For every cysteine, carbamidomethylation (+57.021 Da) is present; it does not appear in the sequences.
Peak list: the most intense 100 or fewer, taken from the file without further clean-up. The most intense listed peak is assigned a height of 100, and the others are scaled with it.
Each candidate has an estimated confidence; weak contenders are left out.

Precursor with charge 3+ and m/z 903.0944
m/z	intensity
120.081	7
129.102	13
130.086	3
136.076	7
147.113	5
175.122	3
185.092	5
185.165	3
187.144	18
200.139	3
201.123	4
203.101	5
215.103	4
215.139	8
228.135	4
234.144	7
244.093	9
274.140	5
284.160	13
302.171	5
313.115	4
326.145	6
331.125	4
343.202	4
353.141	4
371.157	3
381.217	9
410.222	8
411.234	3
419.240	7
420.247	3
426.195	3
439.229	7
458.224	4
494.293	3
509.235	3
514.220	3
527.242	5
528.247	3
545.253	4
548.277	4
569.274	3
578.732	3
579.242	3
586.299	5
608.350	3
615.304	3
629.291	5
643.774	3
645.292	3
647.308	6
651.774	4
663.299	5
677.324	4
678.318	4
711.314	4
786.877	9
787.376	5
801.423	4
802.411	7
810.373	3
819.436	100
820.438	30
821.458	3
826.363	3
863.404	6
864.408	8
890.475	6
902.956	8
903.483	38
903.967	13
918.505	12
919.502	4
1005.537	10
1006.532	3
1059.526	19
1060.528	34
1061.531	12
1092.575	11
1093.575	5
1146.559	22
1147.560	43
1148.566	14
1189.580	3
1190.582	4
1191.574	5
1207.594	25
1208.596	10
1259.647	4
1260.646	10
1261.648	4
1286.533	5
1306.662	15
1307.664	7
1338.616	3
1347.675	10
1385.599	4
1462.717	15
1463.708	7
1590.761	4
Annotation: 147.113 [y_1 +K], 234.144 [y_2 +S], 381.217 [y_3 +F], 494.293 [y_4 +L], 819.436 [y_7 +PNN], 410.222 [y_7 2+], 918.505 [y_8 +V], 1005.537 [y_9 +S], 1092.575 [y_10 +S], 1207.594 [y_11 +D], 1306.662 [y_12 +V], 203.101 [b_2 +TT], 302.171 [b_3 +V], 663.299 [b_6 +M[+15.9949]DV], 826.363 [b_7 +Y], 129.102 [y_1-H2O], 130.086 [y_1-NH3], 801.423 [y_7-H2O], 802.411 [y_7-NH3], 1189.580 [y_11-H2O], 185.092 [b_2-H2O], 284.160 [b_3-H2O], 645.292 [b_6-H2O], 228.135 [int. AGV], 274.140 [int. SSV], 326.145 [int. PNN], 439.229 [int. PNNL], 586.299 [int. PNNLF], 120.081 [immonium F], 136.076 [immonium Y], 820.438 [y_7 iso1], 919.502 [y_8 iso1], 1093.575 [y_10 iso1], 1190.582 [y_11-H2O iso1], 1208.596 [y_11 iso1], 1307.664 [y_12 iso1]
Possible peptides:
1) TTVM[+15.9949]DVYNSM[+15.9949]AGVVDSSVPNNLFSK	almost certain
Calculated mass: 2706.2517 Da | Intensity explained: 44% | Precursor neutral mass: 2706.261 Da

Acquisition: Peptides were produced with trypsin as the protease. The experiment used HCD for fragmentation.